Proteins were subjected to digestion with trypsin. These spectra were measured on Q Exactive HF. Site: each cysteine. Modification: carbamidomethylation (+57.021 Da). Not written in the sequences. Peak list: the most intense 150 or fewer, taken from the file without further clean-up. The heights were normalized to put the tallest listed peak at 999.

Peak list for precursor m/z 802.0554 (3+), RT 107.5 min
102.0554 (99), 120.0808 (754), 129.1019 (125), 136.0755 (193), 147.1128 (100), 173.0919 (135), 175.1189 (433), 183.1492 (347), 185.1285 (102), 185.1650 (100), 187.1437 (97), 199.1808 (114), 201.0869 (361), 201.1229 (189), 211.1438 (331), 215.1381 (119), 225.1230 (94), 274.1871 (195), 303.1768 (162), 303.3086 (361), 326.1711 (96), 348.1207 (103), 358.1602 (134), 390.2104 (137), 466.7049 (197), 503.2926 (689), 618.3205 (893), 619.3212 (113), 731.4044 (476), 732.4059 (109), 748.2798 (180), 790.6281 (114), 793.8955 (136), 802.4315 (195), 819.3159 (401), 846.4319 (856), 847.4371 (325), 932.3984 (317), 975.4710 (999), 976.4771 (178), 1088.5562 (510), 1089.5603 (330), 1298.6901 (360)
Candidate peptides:
- AEEAAEM(ox)AISSPLLEDIDLSGAR, high, 99%
Modifications: oxidation on M7
Chemical formula: C100H166N26O40S
Theoretical neutral mass: 2403.1475 Da
Precursor error: -1.3 ppm
Matched intensity: 76%
Bond coverage: 14 of 22
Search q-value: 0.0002
Neutral mass: 2403.144 Da
Explained peaks:
y1: 175.1189
y3: 303.1768
y4: 390.2104
y5: 503.2926
y6: 618.3205
y7: 731.4044
y8: 846.4319
y9: 975.4710
y10: 1088.5562
y12: 1298.6901
b2: 201.0869
b7: 748.2798
b8: 819.3159
b9: 932.3984
a2: 173.0919
int. PL-CO: 183.1492
int. AI: 185.1285
int. IS: 201.1229
int. PL: 211.1438
int. AEM(ox): 348.1207
int. LED: 358.1602
immonium E: 102.0554
y6 13C: 619.3212
y7 13C: 732.4059
y8 13C: 847.4371
y9 13C: 976.4771
y10 13C: 1089.5603